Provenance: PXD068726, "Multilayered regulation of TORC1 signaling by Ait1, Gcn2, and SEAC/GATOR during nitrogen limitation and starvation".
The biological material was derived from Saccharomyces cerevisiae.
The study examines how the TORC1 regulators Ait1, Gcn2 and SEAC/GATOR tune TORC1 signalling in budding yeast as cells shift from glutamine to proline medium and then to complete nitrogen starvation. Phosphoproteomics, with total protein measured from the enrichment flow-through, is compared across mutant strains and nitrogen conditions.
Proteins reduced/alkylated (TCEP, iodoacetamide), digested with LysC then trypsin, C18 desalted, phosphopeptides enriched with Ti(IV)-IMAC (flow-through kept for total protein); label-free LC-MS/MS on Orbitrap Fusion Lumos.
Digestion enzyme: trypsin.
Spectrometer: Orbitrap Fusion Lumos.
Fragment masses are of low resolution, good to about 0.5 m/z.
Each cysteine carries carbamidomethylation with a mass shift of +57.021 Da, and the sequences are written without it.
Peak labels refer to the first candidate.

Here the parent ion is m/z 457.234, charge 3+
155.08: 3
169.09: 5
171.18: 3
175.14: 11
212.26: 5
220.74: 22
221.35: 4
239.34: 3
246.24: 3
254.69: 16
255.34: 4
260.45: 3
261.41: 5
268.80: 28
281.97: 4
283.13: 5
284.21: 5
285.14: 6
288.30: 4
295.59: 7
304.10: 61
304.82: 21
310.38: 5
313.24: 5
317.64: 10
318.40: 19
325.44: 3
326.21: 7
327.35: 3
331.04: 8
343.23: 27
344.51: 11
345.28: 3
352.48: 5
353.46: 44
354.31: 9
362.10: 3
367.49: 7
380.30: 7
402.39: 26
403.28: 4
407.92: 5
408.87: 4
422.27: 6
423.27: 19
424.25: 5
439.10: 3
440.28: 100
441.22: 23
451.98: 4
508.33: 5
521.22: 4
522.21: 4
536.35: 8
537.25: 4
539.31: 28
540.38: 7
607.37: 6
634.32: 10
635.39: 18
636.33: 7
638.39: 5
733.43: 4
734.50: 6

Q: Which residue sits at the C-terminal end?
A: Arginine (R).

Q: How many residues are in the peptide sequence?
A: It has 11 residues.

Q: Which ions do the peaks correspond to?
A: 175.14 [y1 +R]; 246.24 [y2 +A]; 343.23 [y3 +P]; 440.28 [y4 +P]; 220.74 [y4^2+]; 539.31 [y5 +V]; 638.39 [y6 +V]; 285.14 [b2 +RK]; 423.27 [y4-NH3]; 521.22 [b4-H3PO4]; 634.32 [b5-H3PO4]; 317.64 [b5-H3PO4^2+]; 733.43 [b6-H3PO4]; 441.22 [y4 iso1]; 540.38 [y5 iso1]

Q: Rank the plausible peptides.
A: RKS[Phospho]S[Phospho]LVVPPAR (prob. 99%)

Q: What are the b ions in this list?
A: b2.

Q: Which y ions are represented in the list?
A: y1, y2, y3, y4, y5 and y6.